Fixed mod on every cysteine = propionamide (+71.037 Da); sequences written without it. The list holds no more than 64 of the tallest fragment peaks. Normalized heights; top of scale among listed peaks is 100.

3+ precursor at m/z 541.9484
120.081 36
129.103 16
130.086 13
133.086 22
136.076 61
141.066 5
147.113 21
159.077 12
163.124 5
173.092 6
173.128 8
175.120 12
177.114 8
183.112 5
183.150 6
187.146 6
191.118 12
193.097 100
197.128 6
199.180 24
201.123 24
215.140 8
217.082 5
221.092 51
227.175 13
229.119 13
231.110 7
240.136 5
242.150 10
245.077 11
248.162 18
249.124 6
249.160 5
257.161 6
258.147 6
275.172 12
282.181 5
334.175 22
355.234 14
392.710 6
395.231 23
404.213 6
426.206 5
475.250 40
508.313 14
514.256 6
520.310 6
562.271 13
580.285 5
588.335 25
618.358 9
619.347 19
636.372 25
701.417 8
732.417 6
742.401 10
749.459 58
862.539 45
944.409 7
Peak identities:
  147.113 y1
  275.172 y2
  404.213 y3
  475.250 y4
  588.335 y5
  701.417 y6
  580.285 b5
  129.103 y1-H2O
  130.086 y1-NH3
  257.161 y2-H2O
  258.147 y2-NH3
  562.271 b5-H2O
  191.118 a2
  120.081 imm F
Potential peptides:
1) AFM(+15.99)TLVDELIAEQK	high, 99%
Elemental formula: C72H118N16O24S; Matched intensity: 23%; Bonds covered: 7 of 13; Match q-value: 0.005

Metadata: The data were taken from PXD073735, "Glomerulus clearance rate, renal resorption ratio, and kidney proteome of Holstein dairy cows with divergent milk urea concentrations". Organism(s): Bos taurus. Conditions of this sample: strain: German Holstein; material: kidney cortex and medulla; medium: total mixed ration, 15% crude protein. Protease used: trypsin. Measured on Q Exactive HF.